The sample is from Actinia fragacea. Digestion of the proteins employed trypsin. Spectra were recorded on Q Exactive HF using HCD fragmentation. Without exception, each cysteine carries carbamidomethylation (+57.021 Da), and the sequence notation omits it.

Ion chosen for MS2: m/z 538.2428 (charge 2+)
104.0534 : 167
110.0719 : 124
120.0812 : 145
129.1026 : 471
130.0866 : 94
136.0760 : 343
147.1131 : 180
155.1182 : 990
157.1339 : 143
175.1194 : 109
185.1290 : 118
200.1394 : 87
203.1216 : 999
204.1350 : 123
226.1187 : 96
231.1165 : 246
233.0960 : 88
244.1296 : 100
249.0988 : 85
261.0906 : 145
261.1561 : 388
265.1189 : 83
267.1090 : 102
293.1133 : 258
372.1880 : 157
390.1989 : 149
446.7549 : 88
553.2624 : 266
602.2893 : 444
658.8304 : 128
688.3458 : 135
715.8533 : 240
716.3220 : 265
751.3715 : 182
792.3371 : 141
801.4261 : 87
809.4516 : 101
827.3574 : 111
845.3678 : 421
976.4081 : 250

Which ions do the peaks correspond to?
147.1131 (y1 +K), 261.1561 (y2 +N), 390.1989 (y3 +E), 553.2624 (y4 +Y), 716.3220 (y5 +Y), 845.3678 (y6 +E), 976.4081 (y7 +M), 231.1165 (b2 +VM), 129.1026 (y1-H2O), 130.0866 (y1-NH3), 244.1296 (y2-NH3), 372.1880 (y3-H2O), 827.3574 (y6-H2O), 203.1216 (a2), 233.0960 (internal ME-CO), 261.0906 (internal ME), 265.1189 (internal EY-CO), 293.1133 (internal EY), 104.0534 (imm. M), 136.0760 (imm. Y)

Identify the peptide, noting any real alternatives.
1. VMEYYENK (prob. 99%)

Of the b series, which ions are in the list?
b2.

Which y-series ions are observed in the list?
y1, y2, y3, y4, y5, y6 and y7.

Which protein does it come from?
Universal stress protein A-like protein (LOC116304091, A0A6P8IRU8, Actinia tenebrosa), residues 78 to 85.

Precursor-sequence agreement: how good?
The calculated m/z equals 538.2419; accordingly, the error equals +1.7 ppm.